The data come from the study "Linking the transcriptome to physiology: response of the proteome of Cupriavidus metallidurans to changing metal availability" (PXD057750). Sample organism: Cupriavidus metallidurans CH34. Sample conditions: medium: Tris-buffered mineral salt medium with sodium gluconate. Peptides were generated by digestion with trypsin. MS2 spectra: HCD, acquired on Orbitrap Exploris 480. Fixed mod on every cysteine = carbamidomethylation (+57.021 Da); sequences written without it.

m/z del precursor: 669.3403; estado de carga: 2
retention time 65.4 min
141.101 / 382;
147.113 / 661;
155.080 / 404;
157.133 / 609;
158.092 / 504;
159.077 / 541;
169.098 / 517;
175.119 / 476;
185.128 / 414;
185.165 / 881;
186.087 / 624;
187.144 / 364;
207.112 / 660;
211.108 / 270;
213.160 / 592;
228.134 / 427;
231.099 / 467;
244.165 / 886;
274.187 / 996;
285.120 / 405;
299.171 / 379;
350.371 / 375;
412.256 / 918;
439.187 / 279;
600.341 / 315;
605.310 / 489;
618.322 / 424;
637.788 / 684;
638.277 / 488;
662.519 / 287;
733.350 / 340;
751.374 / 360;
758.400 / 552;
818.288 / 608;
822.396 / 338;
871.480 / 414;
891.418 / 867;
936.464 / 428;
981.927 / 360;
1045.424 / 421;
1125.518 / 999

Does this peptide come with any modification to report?
None to report.

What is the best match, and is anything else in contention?
VLSFGTDASADVR (99%)

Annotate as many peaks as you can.
y1-NH3: 158.092
y1: 175.119
a2: 185.165
b2: 213.160
y2: 274.187
y6: 618.322
y7: 733.350
y9: 891.418
y11: 1125.518

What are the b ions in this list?
b2.